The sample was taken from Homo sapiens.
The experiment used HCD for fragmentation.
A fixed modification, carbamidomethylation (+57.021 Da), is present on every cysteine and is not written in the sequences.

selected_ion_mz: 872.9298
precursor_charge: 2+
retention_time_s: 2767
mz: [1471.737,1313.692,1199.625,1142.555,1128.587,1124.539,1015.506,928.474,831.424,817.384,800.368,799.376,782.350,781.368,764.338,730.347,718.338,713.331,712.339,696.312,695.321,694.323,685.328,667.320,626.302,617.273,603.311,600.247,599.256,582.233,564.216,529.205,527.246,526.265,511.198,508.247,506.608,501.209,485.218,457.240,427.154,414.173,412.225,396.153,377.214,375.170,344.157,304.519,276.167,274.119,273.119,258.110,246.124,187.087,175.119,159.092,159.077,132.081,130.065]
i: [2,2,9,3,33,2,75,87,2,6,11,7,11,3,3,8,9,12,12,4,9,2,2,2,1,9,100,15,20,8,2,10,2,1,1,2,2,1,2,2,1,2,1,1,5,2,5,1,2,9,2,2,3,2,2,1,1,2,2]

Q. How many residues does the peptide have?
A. Peptide length = 16 residues.

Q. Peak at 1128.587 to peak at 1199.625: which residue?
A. Between the peaks lies a gap of 71.038, matching alanine (A), for which the residue mass is 71.037.

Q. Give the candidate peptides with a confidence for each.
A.
* SWTGNALSPLDPETTR: very strong, 99%

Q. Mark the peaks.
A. 159.077 internal TG, 159.092 imm W, 175.119 y1, 246.124 a2, 273.119 internal TGN, 274.119 b2, 276.167 y2, 344.157 internal TGNA, 375.170 b3, 377.214 y3, 414.173 b4-H2O, 529.205 b5-NH3, 599.256 b6-H2O, 600.247 b6-NH3, 603.311 y5, 617.273 b6, 712.339 b7-H2O, 713.331 b7-NH3, 718.338 y6, 730.347 b7, 799.376 b8-H2O, 800.368 b8-NH3, 817.384 b8, 831.424 y7, 928.474 y8, 1015.506 y9, 1124.539 b11-H2O, 1128.587 y10, 1142.555 b11, 1199.625 y11, 1471.737 y14

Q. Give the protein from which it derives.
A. Sialic acid-binding Ig-like lectin 5 (SIGLEC5, O15389), residues 179 to 194 (not unique: other genes encoding it, 1).

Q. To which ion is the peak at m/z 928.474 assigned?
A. m/z 928.474: y8, the last 8 residues (PLDPETTR), charge 1+.